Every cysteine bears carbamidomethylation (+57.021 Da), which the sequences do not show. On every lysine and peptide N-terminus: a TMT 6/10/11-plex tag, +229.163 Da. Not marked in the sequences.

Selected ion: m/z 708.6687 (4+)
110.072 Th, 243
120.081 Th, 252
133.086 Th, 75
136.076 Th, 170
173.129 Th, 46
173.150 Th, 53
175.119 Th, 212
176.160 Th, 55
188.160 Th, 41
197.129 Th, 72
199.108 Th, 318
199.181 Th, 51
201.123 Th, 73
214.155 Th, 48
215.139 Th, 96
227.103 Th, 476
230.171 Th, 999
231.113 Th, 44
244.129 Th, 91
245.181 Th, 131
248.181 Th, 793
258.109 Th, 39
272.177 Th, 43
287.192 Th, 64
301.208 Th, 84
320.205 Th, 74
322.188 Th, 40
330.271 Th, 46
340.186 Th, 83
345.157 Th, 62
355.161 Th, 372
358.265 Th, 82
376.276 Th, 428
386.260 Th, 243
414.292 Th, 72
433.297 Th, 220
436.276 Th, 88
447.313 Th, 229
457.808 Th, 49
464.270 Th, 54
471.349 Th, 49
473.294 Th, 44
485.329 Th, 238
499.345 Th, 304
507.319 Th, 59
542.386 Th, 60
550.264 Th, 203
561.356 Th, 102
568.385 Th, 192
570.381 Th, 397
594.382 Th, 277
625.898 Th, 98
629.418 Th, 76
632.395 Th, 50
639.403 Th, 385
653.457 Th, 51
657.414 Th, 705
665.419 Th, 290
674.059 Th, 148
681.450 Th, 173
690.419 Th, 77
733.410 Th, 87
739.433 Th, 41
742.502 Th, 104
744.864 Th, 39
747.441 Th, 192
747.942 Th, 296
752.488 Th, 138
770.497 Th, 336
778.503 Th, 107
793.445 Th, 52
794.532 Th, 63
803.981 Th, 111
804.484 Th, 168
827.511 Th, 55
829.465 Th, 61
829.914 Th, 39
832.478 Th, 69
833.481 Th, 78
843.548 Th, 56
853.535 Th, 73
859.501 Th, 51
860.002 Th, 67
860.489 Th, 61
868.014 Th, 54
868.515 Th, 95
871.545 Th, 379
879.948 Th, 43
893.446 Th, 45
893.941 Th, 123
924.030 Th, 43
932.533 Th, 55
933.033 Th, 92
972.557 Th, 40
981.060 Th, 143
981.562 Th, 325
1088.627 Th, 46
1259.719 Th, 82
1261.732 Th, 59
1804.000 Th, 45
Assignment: GVLASLTPEQINEDKIAFAK (prob. 99%)
Modifications: only the fixed ones
Elemental formula: C120[13C]12H218N27[15N]3O37
Calculated mass: 2830.6413 Da
Error: +1.6 ppm
Cleavages seen: 19 of 19
Taxon: Synechococcus elongatus
Measured neutral mass: 2830.646 Da
Explained peaks:
230.171  intact tag
657.414  b5
376.276  y1
570.381  b4
639.403  b5-18
871.545  b7
355.161  internal PEQ
770.497  b6
981.562  y13(2+)+i
499.345  b3
747.942  y9(2+)+i
665.419  y4
594.382  y3
120.081  F immonium
386.260  b2
447.313  y2
568.385  y6(2+)
747.441  y9(2+)
804.484  y10(2+)+i
981.060  y13(2+)
752.488  b6-18
803.981  y10(2+)
778.503  y5
742.502  a6
625.898  y7(2+)
868.515  y11(2+)+i
933.033  y12(2+)+i
358.265  a2
690.419  y8(2+)
629.418  a5
853.535  b7-18
860.002  y11-17(2+)+i
287.192  b1
542.386  a4
843.548  a7
932.533  y12(2+)
868.014  y11(2+)
859.501  y11-17(2+)
471.349  a3

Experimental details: Source species: Synechococcus elongatus PCC 7942 = FACHB-805. The sample: strain: PCC 7942; method: TMT labelling, nanoLC-MS/MS Q Exactive HF-X, HCD DDA; mixed conditions: uninduced, 2 h induced, 4 h induced degron system (3 replicates each). The protease used was trypsin.